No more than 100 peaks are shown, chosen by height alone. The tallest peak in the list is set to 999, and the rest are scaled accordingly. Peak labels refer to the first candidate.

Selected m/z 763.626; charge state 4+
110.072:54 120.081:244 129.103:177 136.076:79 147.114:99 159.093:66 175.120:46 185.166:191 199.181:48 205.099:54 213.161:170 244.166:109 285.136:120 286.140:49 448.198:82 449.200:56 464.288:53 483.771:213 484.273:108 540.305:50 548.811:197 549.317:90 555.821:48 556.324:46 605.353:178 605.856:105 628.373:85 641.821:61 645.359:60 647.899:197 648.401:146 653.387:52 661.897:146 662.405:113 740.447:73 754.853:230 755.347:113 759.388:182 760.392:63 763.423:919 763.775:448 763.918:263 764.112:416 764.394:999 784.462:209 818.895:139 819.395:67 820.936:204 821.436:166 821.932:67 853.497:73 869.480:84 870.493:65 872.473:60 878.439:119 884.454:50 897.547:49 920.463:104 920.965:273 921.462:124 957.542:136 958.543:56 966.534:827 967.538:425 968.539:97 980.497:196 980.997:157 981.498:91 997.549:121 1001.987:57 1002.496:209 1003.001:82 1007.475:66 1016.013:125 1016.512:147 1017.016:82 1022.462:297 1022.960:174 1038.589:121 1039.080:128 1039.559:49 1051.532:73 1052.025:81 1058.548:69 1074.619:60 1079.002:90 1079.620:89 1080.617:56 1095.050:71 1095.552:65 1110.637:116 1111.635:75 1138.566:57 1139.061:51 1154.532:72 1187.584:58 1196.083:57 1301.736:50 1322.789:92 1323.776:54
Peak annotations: imm H at 110.072, imm F at 120.081, imm Y at 136.076, imm W at 159.093, y1 at 175.120, b2 at 205.099, y5 at 645.359, y6 at 759.388, y6 13C at 760.392, y13++ at 820.936, y13++ 13C at 821.436, y13++ 13C2 at 821.932, y7 at 872.473, y14++ at 878.439, y16++ at 980.497, y16++ 13C at 980.997, y16++ 13C2 at 981.498, y17-NH3++ at 1007.475, y17++ at 1016.013, y17++ 13C at 1016.512, y17++ 13C2 at 1017.016, y18++ at 1051.532, y18++ 13C at 1052.025, y8 at 1058.548, y19++ at 1095.050, y19++ 13C at 1095.552, y20++ at 1138.566, y20++ 13C at 1139.061, y9 at 1187.584
Assignment: FGTENLNSSAAGFDPDKLEWLNGHYLR (99%)
Modified residues: none
Elemental formula: C137H199N37O43
Calculated mass: 3050.4522 Da
Species: Nitratidesulfovibrio vulgaris
Residues the ladder does not order: F1-G2, T3-N7, G12-F13, P15-L18, G23-L26
Probable second peptide in the scan: VLIQRENKDLLPEYLGFLK (3+), giving y1 at 147.114, b2 at 213.161, y4 at 464.288, b7 at 853.497, y7 at 869.480, y8 at 966.534, y9 at 1079.620, b11 at 1322.789

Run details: Species in the dataset: Nitratidesulfovibrio vulgaris str. Hildenborough and Methanococcus maripaludis S2. The sample: material: whole cells; medium: CCMA medium, anaerobic, 37 °C; time: stationary phase. For digestion, trypsin was used. The instrument was Orbitrap Exploris 480, and the fragmentation method was HCD.